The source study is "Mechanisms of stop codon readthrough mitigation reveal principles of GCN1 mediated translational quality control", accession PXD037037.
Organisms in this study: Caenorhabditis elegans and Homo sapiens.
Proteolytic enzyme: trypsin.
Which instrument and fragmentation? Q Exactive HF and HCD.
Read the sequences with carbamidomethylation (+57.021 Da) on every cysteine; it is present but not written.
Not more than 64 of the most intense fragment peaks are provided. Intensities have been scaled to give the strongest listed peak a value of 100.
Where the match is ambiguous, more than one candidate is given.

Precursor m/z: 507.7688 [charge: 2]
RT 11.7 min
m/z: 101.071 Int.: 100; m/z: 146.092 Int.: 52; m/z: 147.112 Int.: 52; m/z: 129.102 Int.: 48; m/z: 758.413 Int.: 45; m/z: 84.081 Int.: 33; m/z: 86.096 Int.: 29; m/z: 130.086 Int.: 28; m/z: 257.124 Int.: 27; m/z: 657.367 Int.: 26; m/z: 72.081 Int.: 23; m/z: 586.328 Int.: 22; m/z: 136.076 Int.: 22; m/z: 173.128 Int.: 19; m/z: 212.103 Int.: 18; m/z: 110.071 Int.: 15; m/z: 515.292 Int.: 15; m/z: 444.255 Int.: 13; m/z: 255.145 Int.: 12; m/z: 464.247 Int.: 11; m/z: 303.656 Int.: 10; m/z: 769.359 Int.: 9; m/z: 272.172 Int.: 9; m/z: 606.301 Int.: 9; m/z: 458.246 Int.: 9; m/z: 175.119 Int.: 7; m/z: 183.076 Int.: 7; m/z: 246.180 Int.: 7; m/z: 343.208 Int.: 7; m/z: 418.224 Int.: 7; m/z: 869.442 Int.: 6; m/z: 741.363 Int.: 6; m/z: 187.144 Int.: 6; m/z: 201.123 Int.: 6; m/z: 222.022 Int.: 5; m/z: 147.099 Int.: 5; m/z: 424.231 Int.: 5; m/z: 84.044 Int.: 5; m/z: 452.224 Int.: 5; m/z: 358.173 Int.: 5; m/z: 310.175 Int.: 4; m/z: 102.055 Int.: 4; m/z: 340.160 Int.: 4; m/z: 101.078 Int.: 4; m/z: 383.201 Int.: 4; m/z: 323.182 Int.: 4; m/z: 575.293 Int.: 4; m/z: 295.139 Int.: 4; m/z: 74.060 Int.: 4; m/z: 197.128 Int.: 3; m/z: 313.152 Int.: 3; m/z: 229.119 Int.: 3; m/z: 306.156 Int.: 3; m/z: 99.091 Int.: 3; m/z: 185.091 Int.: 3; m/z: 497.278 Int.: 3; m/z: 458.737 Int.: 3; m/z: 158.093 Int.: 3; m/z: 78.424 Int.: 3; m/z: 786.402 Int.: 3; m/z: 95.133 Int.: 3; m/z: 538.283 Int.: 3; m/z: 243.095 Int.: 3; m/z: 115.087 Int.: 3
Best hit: GAQTAAATAPR, 0.99
Precursor error: -2.3 ppm
Bonds covered: 8 of 10
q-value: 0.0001
From protein: Succinate dehydrogenase [ubiquinone] iron-sulfur subunit, mitochondrial (SDHB, P21912)
Residues: 28-38
Protein's organism: Homo sapiens
Neutral mass: 1013.523 Da
Interpreted peaks: 74.060 = imm(T), 84.044 = imm(Q-NH3), 101.071 = a2, 158.093 = y1-NH3, 175.119 = y1, 255.145 = y2-NH3, 257.124 = b3, 272.172 = y2, 340.160 = b4-H2O, 343.208 = y3, 358.173 = b4, 444.255 = y4, 497.278 = y5-H2O, 515.292 = y5, 586.328 = y6, 657.367 = y7, 758.413 = y8, 869.442 = y9-NH3